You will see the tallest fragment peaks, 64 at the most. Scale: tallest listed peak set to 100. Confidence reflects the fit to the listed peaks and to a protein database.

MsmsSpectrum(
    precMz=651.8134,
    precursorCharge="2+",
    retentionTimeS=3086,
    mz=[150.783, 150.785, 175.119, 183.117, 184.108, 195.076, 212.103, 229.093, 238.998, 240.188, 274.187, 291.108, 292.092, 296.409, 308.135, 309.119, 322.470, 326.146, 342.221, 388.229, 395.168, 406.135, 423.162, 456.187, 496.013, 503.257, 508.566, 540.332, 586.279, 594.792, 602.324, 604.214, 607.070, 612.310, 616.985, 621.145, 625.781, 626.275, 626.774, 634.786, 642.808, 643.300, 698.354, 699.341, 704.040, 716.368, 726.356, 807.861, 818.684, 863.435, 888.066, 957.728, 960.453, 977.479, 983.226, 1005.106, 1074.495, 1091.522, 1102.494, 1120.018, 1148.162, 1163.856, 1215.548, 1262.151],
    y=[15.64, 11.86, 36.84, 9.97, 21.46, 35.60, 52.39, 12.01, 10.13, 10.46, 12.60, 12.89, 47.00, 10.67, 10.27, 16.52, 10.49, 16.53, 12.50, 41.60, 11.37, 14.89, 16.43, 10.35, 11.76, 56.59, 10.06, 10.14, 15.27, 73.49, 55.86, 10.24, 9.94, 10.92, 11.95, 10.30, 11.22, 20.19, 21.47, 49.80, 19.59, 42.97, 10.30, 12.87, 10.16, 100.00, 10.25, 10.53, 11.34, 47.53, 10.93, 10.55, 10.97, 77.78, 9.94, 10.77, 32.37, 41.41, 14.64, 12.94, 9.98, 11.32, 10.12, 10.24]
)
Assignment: NPNNFNVDNVR
Probability correct: 99%
Modified residues: none
Molecular formula: C54H83N19O19
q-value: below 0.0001
Taxon: Chlamydomonas reinhardtii
Precursor neutral mass: 1301.612 Da
Residues the ladder does not order: none
Assigned peaks: [(716.368, "y6"), (977.479, "y8"), (594.792, "y10(2+)"), (503.257, "y4"), (602.324, "y5"), (212.103, "b2"), (863.435, "y7"), (643.300, "prec-NH3(2+)"), (388.229, "y3"), (1091.522, "y9"), (175.119, "y1"), (195.076, "b2-NH3"), (1074.495, "y9-NH3"), (184.108, "a2"), (642.808, "prec-H2O(2+)"), (326.146, "b3"), (309.119, "b3-NH3"), (423.162, "b4-NH3"), (586.279, "y10-NH3(2+)"), (699.341, "y6-NH3"), (274.187, "y2"), (229.093, "internal-NN"), (960.453, "y8-NH3"), (698.354, "y6-H2O"), (308.135, "b3-H2O")]

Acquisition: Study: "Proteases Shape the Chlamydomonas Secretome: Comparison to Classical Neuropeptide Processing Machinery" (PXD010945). Sample organism: Chlamydomonas reinhardtii. The sample: material: soluble secretome of mating gametes; extract: SDS-PAGE gel slice, tryptic digest. Cleaved with trypsin. Run on Orbitrap Fusion.